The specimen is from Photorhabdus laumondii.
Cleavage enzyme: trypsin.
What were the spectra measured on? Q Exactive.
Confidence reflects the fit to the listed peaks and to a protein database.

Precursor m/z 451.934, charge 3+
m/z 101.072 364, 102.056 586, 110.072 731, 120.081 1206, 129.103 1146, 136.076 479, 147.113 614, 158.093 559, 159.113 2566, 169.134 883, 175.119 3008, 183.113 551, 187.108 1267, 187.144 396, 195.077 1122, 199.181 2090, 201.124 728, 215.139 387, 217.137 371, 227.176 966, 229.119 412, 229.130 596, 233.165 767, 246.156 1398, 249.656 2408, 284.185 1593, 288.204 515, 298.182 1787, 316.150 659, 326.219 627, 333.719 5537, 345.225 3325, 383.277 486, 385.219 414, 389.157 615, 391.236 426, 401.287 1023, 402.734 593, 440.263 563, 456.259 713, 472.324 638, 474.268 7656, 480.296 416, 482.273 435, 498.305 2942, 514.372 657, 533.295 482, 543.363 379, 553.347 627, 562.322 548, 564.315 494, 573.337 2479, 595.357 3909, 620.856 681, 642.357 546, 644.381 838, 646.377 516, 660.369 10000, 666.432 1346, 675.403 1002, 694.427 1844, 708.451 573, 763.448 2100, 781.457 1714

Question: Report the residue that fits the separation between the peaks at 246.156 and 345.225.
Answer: Measured gap 99.069 versus residue mass 99.068: a match to valine (V).

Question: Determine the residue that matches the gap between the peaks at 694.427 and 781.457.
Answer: The match is serine (S): gap 87.030, residue mass 87.032.

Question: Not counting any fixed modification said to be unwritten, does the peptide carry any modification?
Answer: No modification to report.

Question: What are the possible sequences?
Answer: LLRDPVSVEVAR
Estimated probability: 99%

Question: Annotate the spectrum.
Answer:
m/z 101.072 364 unknown, 102.056 586 immonium E, 110.072 731 unknown, 120.081 1206 unknown, 129.103 1146 unknown, 136.076 479 unknown, 147.113 614 unknown, 158.093 559 y1-17, 159.113 2566 int. VS-28, 169.134 883 unknown, 175.119 3008 y1, 183.113 551 unknown, 187.108 1267 int. VS, 187.144 396 unknown, 195.077 1122 unknown, 199.181 2090 a2, 201.124 728 int. VE-28, 215.139 387 unknown, 217.137 371 unknown, 227.176 966 b2, 229.119 412 int. VE, 229.130 596 y2-17, 233.165 767 unknown, 246.156 1398 y2, 249.656 2408 b4(2+), 284.185 1593 unknown, 288.204 515 unknown, 298.182 1787 b5(2+), 316.150 659 int. SVE, 326.219 627 unknown, 333.719 5537 unknown, 345.225 3325 y3, 383.277 486 b3, 385.219 414 int. LRD, 389.157 615 unknown, 391.236 426 b7(2+), 401.287 1023 unknown, 402.734 593 unknown, 440.263 563 unknown, 456.259 713 y4-18, 472.324 638 unknown, 474.268 7656 y4, 480.296 416 b4-18, 482.273 435 int. LRDP, 498.305 2942 b4, 514.372 657 unknown, 533.295 482 unknown, 543.363 379 unknown, 553.347 627 unknown, 562.322 548 unknown, 564.315 494 y10(2+), 573.337 2479 y5, 595.357 3909 b5, 620.856 681 y11(2+), 642.357 546 y6-18, 644.381 838 unknown, 646.377 516 unknown, 660.369 10000 y6, 666.432 1346 a6, 675.403 1002 unknown, 694.427 1844 b6, 708.451 573 unknown, 763.448 2100 b7-18, 781.457 1714 b7

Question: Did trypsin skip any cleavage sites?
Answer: After R3; 1 in total.

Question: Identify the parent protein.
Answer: ATP-dependent RNA helicase RhlE (rhlE, A0A6L9JL54), residues 201 to 212.

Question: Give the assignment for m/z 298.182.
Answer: For m/z 298.182, the assignment is b5(2+): the first 5 residues (LLRDP), charge 2+.

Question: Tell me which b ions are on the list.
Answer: b2, b3, b4, b5, b6 and b7.